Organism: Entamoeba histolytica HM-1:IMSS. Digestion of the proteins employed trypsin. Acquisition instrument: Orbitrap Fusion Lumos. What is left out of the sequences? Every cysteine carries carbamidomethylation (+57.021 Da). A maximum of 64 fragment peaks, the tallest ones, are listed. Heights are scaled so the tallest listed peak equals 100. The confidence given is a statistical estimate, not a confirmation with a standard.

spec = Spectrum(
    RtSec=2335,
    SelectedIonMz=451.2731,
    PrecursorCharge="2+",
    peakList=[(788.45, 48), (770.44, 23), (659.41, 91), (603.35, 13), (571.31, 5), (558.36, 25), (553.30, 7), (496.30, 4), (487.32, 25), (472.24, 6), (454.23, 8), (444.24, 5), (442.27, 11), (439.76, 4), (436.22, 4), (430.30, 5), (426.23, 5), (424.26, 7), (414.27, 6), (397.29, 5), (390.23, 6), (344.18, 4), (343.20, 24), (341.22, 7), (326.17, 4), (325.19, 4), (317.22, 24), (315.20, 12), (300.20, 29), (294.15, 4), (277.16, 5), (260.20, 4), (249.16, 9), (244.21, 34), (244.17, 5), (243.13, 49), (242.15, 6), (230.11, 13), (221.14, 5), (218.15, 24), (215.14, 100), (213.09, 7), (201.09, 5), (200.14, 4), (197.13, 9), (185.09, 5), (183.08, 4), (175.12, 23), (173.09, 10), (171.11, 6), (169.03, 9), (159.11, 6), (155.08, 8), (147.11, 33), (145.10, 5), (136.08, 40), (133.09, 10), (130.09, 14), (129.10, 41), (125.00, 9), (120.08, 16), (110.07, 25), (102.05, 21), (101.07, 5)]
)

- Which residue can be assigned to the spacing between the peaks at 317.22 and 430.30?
  Observed difference: 113.08. Matching residue: leucine or isoleucine (L/I). Residue mass: 113.08.

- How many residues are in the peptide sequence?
  Its length is 9 residues.

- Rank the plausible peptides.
  IETAGLVAK
Assignment confidence: 0.99

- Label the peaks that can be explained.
  a2 215.14 | y7 659.41 | b2 243.13 | y8 788.45 | y1-H2O 129.10 | y1 147.11 | y5 487.32 | y6 558.36 | y2 218.15 | int TAGL 343.20 | y3 317.22 | y8-H2O 770.44 | Imm-E 102.05 | y1-NH3 130.09 | int TAG 230.11 | parent-H2O 2+ 442.27 | int TA 173.09 | int TA-H2O 155.08 | b5-H2O 454.23 | int AGLV 341.22 | b5 472.24 | int AGL 242.15 | int GL 171.11 | y5 2+ 244.17 | y4 430.30 | int TA-CO 145.10 | a5 444.24 | y2-H2O 200.14 | b3-H2O 326.17 | b3 344.18

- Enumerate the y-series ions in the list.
  y1, y2, y3, y4, y5, y6, y7 and y8.

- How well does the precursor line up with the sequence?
  The calculated m/z comes out at 451.2713, for an error of +4.0 ppm.

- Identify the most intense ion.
  The ion a2 gives the peak at m/z 215.14; it corresponds to the first 2 residues (IE), charge 1+, minus CO.

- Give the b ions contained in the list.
  b2, b3 and b5.